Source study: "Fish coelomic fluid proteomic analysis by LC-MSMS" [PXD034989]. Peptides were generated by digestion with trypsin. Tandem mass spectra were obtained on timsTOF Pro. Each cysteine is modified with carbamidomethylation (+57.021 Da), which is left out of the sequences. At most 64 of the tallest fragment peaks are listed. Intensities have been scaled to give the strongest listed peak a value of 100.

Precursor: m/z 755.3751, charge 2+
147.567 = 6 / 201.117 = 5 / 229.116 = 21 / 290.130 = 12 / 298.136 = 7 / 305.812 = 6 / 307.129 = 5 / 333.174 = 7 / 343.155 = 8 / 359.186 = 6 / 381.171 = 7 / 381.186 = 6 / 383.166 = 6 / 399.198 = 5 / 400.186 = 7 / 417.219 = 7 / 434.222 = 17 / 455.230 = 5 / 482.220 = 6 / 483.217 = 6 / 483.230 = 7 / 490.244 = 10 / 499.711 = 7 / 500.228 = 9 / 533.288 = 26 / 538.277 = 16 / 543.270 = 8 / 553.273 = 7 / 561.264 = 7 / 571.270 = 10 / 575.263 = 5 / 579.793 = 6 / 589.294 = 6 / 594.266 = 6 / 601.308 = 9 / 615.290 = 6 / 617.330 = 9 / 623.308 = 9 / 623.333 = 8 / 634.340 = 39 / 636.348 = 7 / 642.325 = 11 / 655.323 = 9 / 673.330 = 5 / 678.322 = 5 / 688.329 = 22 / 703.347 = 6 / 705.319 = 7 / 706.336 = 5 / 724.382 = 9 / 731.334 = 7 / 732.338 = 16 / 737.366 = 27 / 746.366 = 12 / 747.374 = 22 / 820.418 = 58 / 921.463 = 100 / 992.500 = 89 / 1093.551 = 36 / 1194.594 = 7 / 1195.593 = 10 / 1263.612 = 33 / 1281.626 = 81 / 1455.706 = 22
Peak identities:
333.174: y3
434.222: y4
533.288: y5
634.340: y6
820.418: y7
921.463: y8
992.500: y9
1093.551: y10
1194.594: y11
1281.626: y12
229.116: b2
538.277: y10-H2O²⁺
1263.612: y12-H2O
298.136: b3-H2O
500.228: b5-H2O
571.270: b6-H2O
746.366: p-H2O²⁺
1195.593: y11 isotope
Candidate: VESTTATWTVTGEK (confidence 0.99)
Chemical formula: C65H104N16O25
Theoretical neutral mass: 1508.7359 Da
Cleavages seen: 10 of 13
Protein match: Complement component C8 gamma chain isoform X1 (c8g, A0A6P6J9B3)
Position in protein: 81-94
Precursor neutral mass: 1508.736 Da
Residues whose order the peaks leave open: V1-E2, G12-K14